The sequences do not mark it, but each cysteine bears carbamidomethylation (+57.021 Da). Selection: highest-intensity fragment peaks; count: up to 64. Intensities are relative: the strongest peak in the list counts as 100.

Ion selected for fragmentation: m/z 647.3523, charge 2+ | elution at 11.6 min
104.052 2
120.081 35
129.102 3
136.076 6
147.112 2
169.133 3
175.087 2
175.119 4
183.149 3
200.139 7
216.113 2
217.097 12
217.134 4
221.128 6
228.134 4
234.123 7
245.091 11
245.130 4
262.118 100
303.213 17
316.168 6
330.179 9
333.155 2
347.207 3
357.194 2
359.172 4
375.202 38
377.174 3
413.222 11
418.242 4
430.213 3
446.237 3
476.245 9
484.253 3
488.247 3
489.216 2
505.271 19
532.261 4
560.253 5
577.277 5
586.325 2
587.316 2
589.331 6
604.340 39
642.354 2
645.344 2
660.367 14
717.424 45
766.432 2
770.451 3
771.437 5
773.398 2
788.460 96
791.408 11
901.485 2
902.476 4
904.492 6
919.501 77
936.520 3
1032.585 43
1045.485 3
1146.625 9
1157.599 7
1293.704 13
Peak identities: y(1) (147.112); y(2) (303.213); y(3) (418.242); y(4) (505.271); y(5) (604.340); y(6) (717.424); y(7) (788.460); y(8) (919.501); y(9) (1032.585); y(10) (1146.625); b(2) (262.118); b(3) (375.202); b(5) (577.277); y(1)-H2O (129.102); y(4)-NH3 (488.247); y(5)-H2O (586.325); y(5)-NH3 (587.316); y(7)-H2O (770.451); y(8)-H2O (901.485); y(8)-NH3 (902.476); b(2)-NH3 (245.091); b(3)-H2O (357.194); b(4)-NH3 (489.216); b(5)-NH3 (560.253); a(2) (234.123); a(3) (347.207); precursor (1293.704); internal NL-CO (200.139); internal LM-CO (217.134); internal NL (228.134); internal LM (245.130); internal LMA (316.168); internal NLM (359.172); internal NLMA (430.213); Imm-M (104.052); Imm-F (120.081)
Candidate peptides: {"FNLMAIVSDRK": "99%"}
Mods: none; Formula: C57H96N16O16S; Calculated monoisotopic mass: 1292.6911 Da; Mass error: -0.8 ppm; Cleavages seen: 10 of 10; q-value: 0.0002; Observed mass: 1292.690 Da; Residues whose order the peaks leave open: none

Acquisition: Sample details: material: cells. The proteins had been digested by trypsin. MS instrument: Orbitrap Fusion Lumos.